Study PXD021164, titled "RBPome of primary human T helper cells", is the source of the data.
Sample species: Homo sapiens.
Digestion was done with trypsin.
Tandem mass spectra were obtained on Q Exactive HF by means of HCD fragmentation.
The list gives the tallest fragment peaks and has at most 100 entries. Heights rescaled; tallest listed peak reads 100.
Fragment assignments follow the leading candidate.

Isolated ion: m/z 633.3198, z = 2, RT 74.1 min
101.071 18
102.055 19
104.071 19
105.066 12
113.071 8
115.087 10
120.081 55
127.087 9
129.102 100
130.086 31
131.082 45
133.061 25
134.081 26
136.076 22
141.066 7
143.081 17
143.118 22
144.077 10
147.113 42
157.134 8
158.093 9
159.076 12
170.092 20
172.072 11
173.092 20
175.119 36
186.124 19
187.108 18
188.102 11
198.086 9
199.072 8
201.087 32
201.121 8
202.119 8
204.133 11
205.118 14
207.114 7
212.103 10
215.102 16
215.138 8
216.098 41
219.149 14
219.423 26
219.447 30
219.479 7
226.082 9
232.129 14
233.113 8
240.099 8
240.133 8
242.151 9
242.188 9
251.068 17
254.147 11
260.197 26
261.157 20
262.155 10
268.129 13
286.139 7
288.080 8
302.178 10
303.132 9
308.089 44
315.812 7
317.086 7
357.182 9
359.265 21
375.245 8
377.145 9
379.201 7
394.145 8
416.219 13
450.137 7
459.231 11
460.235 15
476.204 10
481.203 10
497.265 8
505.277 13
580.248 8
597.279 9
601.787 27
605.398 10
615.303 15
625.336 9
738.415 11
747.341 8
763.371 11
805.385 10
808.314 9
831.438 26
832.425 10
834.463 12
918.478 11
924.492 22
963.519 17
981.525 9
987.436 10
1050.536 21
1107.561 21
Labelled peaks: 102.055 imm(E) | 120.081 imm(F) | 129.102 y1-H2O | 130.086 y1-NH3 | 131.082 a1 | 147.113 y1 | 159.076 b1 | 188.102 a2 | 198.086 b2-H2O | 216.098 b2 | 242.188 y2-H2O | 260.197 y2 | 303.132 b3 | 359.265 y3 | 377.145 internal-NDF | 605.398 y5 | 808.314 b7 | 834.463 y7 | 963.519 y8 | 1050.536 y9 | 1107.561 y10
Sequence: (+57.02)-TGSENDFVVLK
Certainty: 0.80
Close rivals: other (prob. 0.20)